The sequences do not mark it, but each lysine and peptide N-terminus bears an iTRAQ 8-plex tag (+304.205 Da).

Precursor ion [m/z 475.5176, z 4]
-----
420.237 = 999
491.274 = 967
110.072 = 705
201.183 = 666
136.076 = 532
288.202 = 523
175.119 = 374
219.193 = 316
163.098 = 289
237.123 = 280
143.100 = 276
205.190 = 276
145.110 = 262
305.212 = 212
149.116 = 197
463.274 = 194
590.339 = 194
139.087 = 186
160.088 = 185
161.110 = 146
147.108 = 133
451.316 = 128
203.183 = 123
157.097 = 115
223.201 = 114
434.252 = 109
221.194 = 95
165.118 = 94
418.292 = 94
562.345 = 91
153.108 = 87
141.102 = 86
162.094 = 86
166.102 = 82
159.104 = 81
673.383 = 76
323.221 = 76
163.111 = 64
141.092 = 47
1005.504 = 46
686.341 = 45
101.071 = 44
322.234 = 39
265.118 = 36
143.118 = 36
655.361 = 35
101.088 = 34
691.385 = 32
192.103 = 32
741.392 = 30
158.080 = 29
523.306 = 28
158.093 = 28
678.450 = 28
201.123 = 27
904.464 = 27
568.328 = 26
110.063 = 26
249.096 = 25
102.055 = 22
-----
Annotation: 102.055 is immonium E | 110.072 is immonium H | 136.076 is immonium Y | 158.093 is y1-NH3 | 175.119 is y1 | 201.123 is int(VT) | 237.123 is int(TY-CO) | 265.118 is int(TY) | 305.212 is cleaved tag | 420.237 is b1 | 463.274 is a2 | 491.274 is b2 | 523.306 is y6++ | 562.345 is a3 | 590.339 is b3 | 655.361 is y8++ | 673.383 is b4-H2O | 678.450 is y3 | 691.385 is b4
Ranking:
- DAVTYTEHAKR (almost certain)
Elemental formula: C69[13C]14H135N23[15N]2O25 | Error: -3.1 ppm | Explained intensity: 48% | Bonds covered: 7 of 10 | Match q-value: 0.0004 | Neutral mass: 1898.041 Da

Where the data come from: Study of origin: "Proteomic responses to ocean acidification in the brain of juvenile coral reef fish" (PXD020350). Source organism: Acanthochromis polyacanthus. The sample: material: whole brain; time: juvenile, 5 weeks old; extract: protein, tryptic peptides, SCX fractionated; mixed channels: control and elevated CO2 (short-term, long-term, inter-generational) for sensitive and tolerant parental phenotypes. Proteolysis was carried out with trypsin. The instrument used was Q Exactive HF.